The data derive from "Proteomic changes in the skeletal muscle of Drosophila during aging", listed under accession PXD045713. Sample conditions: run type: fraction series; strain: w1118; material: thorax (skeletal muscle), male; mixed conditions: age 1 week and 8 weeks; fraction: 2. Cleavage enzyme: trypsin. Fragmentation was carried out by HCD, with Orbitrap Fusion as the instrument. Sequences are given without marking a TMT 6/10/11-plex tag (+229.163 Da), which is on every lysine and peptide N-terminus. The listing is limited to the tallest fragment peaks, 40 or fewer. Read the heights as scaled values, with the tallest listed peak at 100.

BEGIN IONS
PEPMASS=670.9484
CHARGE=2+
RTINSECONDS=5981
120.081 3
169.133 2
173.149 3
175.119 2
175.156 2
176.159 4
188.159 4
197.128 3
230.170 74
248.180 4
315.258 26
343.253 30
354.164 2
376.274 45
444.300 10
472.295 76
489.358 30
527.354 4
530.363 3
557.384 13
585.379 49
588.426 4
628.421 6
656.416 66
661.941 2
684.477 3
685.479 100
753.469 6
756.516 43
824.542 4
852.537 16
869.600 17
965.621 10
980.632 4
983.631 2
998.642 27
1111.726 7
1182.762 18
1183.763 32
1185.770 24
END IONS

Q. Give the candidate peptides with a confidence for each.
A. IEIAPVLK (99%)

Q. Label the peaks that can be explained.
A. 169.13 int. PV-CO | 197.13 int. PV | 230.17 tag ion | 315.26 a1 | 343.25 b1 | 376.27 y1 | 444.30 a2 | 472.30 b2 | 489.36 y2 | 557.38 a3 | 585.38 b3 | 588.43 y3 | 628.42 a4 | 656.42 b4 | 661.94 precursor-H2O^2+ | 685.48 y4 | 753.47 b5 | 756.52 y5 | 824.54 a6 | 852.54 b6 | 869.60 y6 | 965.62 b7 | 980.63 y7-H2O | 998.64 y7

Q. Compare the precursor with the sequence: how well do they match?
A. The theoretical m/z is 670.9495, which gives an error of -1.7 ppm.

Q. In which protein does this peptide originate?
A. Oxysterol-binding protein (Osbp, O18397), residues 632 to 639.